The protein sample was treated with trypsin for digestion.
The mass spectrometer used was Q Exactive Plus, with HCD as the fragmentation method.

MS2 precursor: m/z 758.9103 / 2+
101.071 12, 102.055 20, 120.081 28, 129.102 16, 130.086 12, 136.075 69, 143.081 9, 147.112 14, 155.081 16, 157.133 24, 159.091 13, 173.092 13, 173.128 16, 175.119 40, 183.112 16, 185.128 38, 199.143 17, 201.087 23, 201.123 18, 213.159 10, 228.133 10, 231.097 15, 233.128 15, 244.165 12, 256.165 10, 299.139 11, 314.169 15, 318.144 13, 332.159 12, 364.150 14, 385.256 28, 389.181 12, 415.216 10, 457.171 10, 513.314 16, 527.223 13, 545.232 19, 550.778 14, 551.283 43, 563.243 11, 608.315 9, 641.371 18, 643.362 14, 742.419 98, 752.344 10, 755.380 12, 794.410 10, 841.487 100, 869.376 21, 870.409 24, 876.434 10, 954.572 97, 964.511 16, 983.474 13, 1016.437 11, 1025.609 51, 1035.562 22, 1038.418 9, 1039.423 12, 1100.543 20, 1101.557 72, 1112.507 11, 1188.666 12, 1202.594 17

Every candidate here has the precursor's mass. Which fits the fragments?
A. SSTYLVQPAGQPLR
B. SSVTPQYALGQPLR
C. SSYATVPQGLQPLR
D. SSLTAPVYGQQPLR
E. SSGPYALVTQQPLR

Which one? E, SSGPYALVTQQPLR.

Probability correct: 99%
Identified fragments:
| m/z | ion |
|---|---|
| 101.071 | imm. Q |
| 136.075 | imm. Y |
| 155.081 | internal GP |
| 157.133 | internal AL-CO |
| 173.128 | internal VT-CO |
| 175.119 | y(1) |
| 183.112 | internal VT-H2O |
| 185.128 | internal AL |
| 201.123 | internal VT |
| 213.159 | internal LV |
| 318.144 | internal GPY |
| 332.159 | internal PYA |
| 385.256 | y(3) |
| 389.181 | internal GPYA |
| 513.314 | y(4) |
| 545.232 | b(6)-H2O |
| 563.243 | b(6) |
| 641.371 | y(5) |
| 643.362 | y(11)²⁺ |
| 742.419 | y(6) |
| 841.487 | y(7) |
| 876.434 | b(9) |
| 954.572 | y(8) |
| 1025.609 | y(9) |
| 1188.666 | y(10) |